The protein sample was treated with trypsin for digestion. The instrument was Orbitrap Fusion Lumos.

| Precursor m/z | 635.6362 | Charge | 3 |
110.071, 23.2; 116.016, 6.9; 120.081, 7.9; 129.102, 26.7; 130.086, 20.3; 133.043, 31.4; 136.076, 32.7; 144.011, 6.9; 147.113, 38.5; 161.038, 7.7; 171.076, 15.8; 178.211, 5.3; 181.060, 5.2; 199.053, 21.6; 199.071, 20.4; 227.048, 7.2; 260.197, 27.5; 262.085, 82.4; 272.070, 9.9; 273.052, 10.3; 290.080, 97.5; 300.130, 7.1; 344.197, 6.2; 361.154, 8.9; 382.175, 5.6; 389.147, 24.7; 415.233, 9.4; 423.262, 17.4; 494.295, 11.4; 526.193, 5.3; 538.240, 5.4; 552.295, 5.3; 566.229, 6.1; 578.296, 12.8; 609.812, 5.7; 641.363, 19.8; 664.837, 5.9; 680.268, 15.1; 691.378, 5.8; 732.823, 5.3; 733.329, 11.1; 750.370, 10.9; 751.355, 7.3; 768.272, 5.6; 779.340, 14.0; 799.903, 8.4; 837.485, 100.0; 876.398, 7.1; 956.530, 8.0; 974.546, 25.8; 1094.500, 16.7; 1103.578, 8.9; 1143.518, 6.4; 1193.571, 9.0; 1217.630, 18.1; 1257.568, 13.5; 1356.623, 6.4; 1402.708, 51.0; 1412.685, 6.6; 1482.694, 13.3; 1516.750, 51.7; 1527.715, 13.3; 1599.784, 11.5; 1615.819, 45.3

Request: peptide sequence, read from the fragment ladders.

Neutral mass 1903.887 Da (precursor m/z 635.6362, 3+).

y fragments, read from the C-terminus, starting with one water and one proton (19.018):
y1 147.113: +128.095 = K
y2 260.197: +113.084 = L/I
y3 423.262: +163.065 = Y
y4 494.295: +71.033 = A
y5 641.363: +147.068 = F
y7 837.485: +196.122 = a gap that fits P + V (order open)
y8 974.546: +137.061 = H
y9 1103.578: +129.032 = E
y10 1217.630: +114.052 = N
y12 1402.708: +185.078 = a gap that fits A + N, or G + Q (order open)
y13 1516.750: +114.042 = N
y14 1615.819: +99.069 = V
From the last y ion to the intact peptide (MH+): 289.08 = a gap that fits C(+57.02) + E (order open)

The b ions, taken from the N-terminus, build up from a proton (1.007):
b2 290.080: +289.073 = a gap that fits C(+57.02) + E (order open)
b3 389.147: +99.067 = V

Combined: {289.073}VN{185.078}NEH{196.122}FAYLK. These steps give only the mass of each gap. L stands for leucine or isoleucine, which have the same mass.

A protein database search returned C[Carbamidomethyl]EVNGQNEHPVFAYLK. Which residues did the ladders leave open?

The gap of 289.073 is C[Carbamidomethyl]E, calculated 289.073.
The gap of 185.078 is GQ, calculated 185.080.
The gap of 196.122 is PV, calculated 196.121.
The peptide's calculated mass is 1903.889 Da.

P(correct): 99%
Peak labels: 110.07: imm. H; 120.08: imm. F; 129.10: y1-H2O+; 130.09: y1-NH3+; 133.04: a1+; 136.08: imm. Y; 147.11: y1+; 260.20: y2+; 262.09: a2+; 272.07: b2-H2O+; 290.08: b2+; 300.13: internal-NGQ; 344.20: internal-PVF; 361.15: a3+; 382.18: internal-FAY; 389.15: b3+; 415.23: internal-PVFA; 423.26: y3+; 494.30: y4+; 526.19: b9-NH3++; 552.30: y9++; 578.30: internal-PVFAY; 641.36: y5+; 664.84: y11-NH3++; 691.38: internal-PVFAYL; 732.82: b13-H2O++; 750.37: y13-NH3++; 799.90: y14-NH3++; 837.49: y7+; 974.55: y8+; 1103.58: y9+; 1217.63: y10+; 1402.71: y12+; 1516.75: y13+; 1615.82: y14+